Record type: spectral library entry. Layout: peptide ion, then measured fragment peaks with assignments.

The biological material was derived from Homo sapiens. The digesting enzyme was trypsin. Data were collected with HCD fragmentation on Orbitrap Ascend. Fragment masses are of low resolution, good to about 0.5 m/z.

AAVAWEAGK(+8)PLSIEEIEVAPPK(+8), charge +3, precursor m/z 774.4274
159.1 / 0.33 immonium W
169.1 / 0.19
173.0 / 0.21
183.1 / 0.20
185.1 / 0.19
197.1 / 0.26
212.1 / 0.23
233.1 / 0.33
242.1 / 0.46 b3
252.2 / 0.26 y2
258.1 / 0.22
261.1 / 0.19
270.2 / 0.19
284.0 / 0.18
313.1 / 0.19 b4
316.2 / 0.22
345.2 / 0.21
348.2 / 0.26
349.2 / 1.00 y3
357.1 / 0.18
387.1 / 0.19
403.2 / 0.21
420.3 / 0.25 y4
444.2 / 0.24
458.1 / 0.22
474.2 / 0.18
485.5 / 0.25
499.3 / 0.21 b5
529.3 / 0.24
532.3 / 0.24
536.4 / 0.18
539.4 / 0.18
540.3 / 0.19
555.3 / 0.19
586.6 / 0.21
608.5 / 0.19 y17^3
630.6 / 0.18
675.4 / 0.25
700.4 / 0.21
720.6 / 0.25
722.5 / 0.18
731.4 / 0.18
744.4 / 0.25 y7-NH3
761.5 / 0.21 y7
765.5 / 0.22
783.4 / 0.20 y14^2
847.6 / 0.24 y16^2
885.6 / 0.27
886.6 / 0.21
890.6 / 0.21 y8
912.2 / 0.23 y17^2
921.5 / 0.21
989.4 / 0.28 b10
990.4 / 0.18 b10+i
1005.2 / 0.23 y18^2
1015.6 / 0.21
1019.6 / 0.35 y9
1021.7 / 0.21
1040.7 / 0.31 y19^2
1055.2 / 0.37
1063.7 / 0.20
1083.8 / 0.19
1160.6 / 0.19
1429.8 / 0.58 y13
Estimated confidence: confident